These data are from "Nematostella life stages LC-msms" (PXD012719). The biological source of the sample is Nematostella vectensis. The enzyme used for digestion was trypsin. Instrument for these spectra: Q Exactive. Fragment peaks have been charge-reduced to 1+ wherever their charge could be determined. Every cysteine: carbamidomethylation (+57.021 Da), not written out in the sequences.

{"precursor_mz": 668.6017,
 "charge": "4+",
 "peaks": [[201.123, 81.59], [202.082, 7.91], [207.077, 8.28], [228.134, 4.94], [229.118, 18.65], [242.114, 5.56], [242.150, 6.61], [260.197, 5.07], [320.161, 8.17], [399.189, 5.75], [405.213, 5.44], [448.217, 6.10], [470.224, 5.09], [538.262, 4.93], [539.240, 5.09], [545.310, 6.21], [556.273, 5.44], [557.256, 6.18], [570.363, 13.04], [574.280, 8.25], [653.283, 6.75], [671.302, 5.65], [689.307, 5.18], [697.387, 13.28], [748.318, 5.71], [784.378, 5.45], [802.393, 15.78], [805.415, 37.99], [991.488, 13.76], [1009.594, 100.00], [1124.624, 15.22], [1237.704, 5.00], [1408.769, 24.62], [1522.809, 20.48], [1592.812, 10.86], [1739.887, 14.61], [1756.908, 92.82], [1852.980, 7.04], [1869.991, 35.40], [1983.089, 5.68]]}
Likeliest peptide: DISTASNIIFSNGNLDPWRPGGVLK
Confidence: 0.99
Mods: none | Molecular formula: C119H187N33O37 | Precursor mass error: +0.4 ppm | Explained intensity: 78% | Bonds covered: 11 of 24 | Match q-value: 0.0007
Identified fragments:
| m/z | ion |
|---|---|
| 201.123 | a2 |
| 202.082 | int SN |
| 228.134 | int NI |
| 229.118 | b2 |
| 260.197 | y2 |
| 399.189 | b4-18 |
| 470.224 | b5-18 |
| 557.256 | b6-18 |
| 570.363 | y6 |
| 671.302 | b7-18 |
| 689.307 | b7 |
| 784.378 | b8-18 |
| 802.393 | b8 |
| 1009.594 | y9 |
| 1124.624 | y10 |
| 1237.704 | y11 |
| 1408.769 | y13 |
| 1522.809 | y14 |
| 1592.812 | y15-17 |
| 1739.887 | y16-17 |
| 1756.908 | y16 |
| 1852.980 | y17-17 |
| 1869.991 | y17 |
| 1983.089 | y18 |